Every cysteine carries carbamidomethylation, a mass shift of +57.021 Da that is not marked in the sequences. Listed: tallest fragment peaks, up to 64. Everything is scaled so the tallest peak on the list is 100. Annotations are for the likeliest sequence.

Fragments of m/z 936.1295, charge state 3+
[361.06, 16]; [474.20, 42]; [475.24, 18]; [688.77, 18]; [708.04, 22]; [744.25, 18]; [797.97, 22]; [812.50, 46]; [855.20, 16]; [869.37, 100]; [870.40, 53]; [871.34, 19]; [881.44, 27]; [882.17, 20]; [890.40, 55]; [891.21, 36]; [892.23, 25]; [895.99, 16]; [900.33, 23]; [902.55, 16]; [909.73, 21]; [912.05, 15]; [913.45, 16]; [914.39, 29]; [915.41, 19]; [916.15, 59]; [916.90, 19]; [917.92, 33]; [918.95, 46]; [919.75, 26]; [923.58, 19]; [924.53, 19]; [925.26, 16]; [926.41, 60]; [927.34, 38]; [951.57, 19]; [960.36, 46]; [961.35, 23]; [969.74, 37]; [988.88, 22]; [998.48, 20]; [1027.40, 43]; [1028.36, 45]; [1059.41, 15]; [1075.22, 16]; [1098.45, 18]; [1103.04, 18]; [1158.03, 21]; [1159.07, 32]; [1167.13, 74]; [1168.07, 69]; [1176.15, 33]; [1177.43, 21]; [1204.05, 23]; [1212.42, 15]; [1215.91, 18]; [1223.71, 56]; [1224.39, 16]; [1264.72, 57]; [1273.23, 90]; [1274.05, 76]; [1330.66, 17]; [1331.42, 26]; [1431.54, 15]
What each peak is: y3 = 361.06 | y4 = 474.20 | y7 = 812.50 | y8 = 869.37 | y9 = 926.41 | y10 = 1027.40 | y11 = 1098.45 | y12 = 1212.42 | y13^2 = 688.77 | b7 = 744.25 | b13 = 1431.54 | b14^2 = 797.97 | b15^2 = 855.20 | b16^2 = 890.40 | b18^2 = 969.74 | b21^2 = 1103.04 | b22^2 = 1167.13 | b23^2 = 1223.71 | b24^2 = 1273.23 | b25^2 = 1330.66 | b10-NH3 = 1028.36 | b18-H2O^2 = 960.36 | b22-H2O^2 = 1158.03 | a11 = 1177.43 | y16^2 or b16-H2O^2 = 881.44 | y18^2 or b19-H2O^2 = 988.88 | y4+i = 475.24 | y8+i = 870.40 | y9+i = 927.34
Candidate: HDYGN(deam)GVSTLCLIYNATGGPLQLVDK (0.90)
Formula: C123H192N32O41S | Cleavages seen: 13 of 25 | Precursor neutral mass: 2805.367 Da

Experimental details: Proteolytic enzyme: trypsin. The experiment used CID for fragmentation. Fragments were measured at unit resolution, so match them within 0.5 m/z.